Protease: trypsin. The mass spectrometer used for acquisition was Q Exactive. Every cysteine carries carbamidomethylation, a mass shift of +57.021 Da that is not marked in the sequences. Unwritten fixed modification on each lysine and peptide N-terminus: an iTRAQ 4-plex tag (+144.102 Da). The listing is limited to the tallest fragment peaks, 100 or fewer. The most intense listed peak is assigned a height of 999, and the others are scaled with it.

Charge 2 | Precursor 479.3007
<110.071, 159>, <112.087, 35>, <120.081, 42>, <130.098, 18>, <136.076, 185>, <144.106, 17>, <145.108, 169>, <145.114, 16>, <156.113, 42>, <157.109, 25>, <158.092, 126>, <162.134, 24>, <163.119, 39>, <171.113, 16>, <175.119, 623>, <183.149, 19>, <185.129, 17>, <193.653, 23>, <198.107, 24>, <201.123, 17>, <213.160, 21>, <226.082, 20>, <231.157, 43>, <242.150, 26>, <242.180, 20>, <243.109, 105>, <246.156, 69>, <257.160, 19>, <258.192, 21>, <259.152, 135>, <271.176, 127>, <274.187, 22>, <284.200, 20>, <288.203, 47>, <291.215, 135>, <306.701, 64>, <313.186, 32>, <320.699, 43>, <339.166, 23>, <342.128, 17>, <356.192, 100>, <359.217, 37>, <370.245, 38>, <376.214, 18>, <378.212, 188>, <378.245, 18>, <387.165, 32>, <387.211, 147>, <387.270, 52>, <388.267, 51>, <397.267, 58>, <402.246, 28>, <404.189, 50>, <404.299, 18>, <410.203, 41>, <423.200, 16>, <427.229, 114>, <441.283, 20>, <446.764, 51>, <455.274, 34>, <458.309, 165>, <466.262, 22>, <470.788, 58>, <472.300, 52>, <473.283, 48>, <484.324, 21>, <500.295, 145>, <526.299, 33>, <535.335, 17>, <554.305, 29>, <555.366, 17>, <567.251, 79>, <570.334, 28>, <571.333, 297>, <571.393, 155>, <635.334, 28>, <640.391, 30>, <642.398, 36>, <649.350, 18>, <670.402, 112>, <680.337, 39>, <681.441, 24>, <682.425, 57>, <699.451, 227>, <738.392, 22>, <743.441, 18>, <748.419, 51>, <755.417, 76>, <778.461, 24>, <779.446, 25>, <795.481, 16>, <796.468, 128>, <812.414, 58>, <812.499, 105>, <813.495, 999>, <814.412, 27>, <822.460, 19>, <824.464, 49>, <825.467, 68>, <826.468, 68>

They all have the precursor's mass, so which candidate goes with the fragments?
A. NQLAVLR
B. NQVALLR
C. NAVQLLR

(A)

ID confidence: secure, 99%
Explained peaks: imm(R-17) 112.087, cleaved tag 145.108, y1-18 157.109, y1-17 158.092, y1 175.119, a1 231.157, b1 259.152, y2-17 271.176, y2 288.203, internal QLA 313.186, a2 359.217, y3-17 370.245, b2 387.211, y3 387.270, y4-17 441.283, y4 458.309, prec-17^2 470.788, a3 472.300, b3 500.295, b4-17 554.305, b4 571.333, y5 571.393, b5 670.402, y6-17 682.425, y6 699.451